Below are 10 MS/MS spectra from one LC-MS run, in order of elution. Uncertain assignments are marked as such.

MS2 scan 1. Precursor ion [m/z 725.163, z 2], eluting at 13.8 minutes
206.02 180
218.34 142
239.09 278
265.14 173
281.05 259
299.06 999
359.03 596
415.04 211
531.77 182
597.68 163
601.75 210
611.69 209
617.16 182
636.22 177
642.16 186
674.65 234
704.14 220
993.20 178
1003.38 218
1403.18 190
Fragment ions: no ion series assigned
First choice: no reliable match

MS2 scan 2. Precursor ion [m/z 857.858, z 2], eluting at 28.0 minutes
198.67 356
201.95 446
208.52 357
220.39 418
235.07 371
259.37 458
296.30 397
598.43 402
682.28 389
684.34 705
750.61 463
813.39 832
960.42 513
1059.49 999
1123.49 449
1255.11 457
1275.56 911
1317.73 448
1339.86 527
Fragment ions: no ion series assigned
First choice: unidentified

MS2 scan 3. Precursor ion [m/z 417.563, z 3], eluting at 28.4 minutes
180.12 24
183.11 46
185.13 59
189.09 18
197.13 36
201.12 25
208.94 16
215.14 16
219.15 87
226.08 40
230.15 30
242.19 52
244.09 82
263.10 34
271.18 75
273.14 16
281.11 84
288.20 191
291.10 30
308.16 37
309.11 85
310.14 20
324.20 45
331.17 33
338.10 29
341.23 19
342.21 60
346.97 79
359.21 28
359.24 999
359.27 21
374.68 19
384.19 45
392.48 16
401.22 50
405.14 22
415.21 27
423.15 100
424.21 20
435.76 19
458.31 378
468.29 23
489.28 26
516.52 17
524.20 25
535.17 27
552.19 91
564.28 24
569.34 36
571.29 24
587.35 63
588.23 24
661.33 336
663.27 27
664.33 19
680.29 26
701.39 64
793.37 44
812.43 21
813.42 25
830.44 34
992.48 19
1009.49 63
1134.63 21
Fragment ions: 183.11 [b2-H2O] | 201.12 [b2] | 271.18 [y2-NH3] | 288.20 [y2] | 489.28 [y4]
First choice: LSFVTVDSNLR (0.25)

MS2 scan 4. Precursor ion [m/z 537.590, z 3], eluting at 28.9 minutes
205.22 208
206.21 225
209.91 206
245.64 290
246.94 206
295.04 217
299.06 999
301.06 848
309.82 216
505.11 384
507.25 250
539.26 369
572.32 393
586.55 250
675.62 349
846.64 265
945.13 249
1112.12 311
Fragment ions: no ion series assigned
First choice: no reliable match

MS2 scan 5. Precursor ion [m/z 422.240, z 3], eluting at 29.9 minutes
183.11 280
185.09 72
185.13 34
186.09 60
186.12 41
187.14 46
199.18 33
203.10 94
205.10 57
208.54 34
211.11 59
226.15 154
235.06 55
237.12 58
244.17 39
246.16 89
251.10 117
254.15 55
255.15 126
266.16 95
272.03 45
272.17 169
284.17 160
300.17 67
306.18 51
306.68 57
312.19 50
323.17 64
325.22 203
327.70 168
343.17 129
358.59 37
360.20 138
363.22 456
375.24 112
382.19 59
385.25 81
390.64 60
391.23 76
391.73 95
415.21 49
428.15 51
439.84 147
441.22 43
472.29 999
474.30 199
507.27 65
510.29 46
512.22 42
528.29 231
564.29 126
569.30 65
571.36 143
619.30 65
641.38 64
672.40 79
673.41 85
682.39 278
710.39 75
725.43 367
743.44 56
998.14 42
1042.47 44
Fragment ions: no ion series assigned
First choice: no confident match

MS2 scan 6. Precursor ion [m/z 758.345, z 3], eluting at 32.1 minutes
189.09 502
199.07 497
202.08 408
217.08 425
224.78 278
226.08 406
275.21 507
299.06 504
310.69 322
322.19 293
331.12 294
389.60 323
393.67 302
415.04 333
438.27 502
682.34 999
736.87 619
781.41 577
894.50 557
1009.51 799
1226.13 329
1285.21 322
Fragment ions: no ion series assigned
First choice: not identified

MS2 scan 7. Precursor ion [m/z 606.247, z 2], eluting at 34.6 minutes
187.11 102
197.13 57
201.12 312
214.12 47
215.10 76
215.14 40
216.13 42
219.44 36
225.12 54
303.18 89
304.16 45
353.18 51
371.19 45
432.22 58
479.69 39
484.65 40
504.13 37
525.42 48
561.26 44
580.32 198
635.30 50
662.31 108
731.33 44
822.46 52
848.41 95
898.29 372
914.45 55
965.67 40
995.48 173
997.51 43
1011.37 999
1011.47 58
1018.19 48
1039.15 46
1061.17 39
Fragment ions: no ion series assigned
First choice: not identified

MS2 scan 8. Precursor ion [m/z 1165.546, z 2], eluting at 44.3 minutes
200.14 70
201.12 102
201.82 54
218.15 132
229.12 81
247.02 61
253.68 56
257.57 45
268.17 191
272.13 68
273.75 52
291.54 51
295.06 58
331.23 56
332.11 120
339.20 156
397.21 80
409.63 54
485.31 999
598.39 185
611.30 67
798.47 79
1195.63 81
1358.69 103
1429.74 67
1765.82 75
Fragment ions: no ion series assigned
First choice: none found

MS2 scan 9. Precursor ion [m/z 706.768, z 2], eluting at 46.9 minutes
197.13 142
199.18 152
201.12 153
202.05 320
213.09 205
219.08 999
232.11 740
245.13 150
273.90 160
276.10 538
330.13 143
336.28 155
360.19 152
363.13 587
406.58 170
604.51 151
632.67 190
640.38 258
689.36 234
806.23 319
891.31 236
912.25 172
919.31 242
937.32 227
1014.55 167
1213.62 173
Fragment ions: no ion series assigned
First choice: none found

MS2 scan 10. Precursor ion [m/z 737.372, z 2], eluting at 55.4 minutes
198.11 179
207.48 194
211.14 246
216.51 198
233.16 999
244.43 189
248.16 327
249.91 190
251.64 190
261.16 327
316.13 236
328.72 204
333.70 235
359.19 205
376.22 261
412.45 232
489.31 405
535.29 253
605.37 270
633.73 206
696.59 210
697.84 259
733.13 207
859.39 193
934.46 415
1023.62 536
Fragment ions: no ion series assigned
First choice: unidentified

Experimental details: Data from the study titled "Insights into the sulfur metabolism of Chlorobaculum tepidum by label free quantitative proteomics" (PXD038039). Origin (species): Chlorobaculum tepidum TLS. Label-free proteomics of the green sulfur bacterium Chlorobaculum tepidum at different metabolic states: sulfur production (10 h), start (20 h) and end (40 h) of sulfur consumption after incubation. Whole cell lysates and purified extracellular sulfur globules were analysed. The sample: material: extracellular sulfur globules; time: 20 hours post incubation. Digestion was done with trypsin. MS/MS fragmentation: HCD.